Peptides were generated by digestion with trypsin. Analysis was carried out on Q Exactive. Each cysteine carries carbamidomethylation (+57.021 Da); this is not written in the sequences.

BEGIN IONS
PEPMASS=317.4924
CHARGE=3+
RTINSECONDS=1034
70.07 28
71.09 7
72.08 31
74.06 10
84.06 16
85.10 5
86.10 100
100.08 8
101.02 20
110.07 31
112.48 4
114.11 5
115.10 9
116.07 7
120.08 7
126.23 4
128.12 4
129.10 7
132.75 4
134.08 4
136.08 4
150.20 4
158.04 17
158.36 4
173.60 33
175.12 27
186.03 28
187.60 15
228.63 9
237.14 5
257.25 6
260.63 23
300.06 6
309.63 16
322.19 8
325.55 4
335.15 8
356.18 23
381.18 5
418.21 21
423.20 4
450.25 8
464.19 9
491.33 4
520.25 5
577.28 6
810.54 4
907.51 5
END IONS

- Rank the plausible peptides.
  HVHLECR
Estimated confidence: good, 95%

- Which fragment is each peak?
  72.08 (imm. V), 86.10 (imm. L/I), 110.07 (imm. H), 175.12 (y1), 187.60 (b3^2), 237.14 (b2), 335.15 (y2), 356.18 (b3-H2O), 464.19 (y3), 577.28 (y4)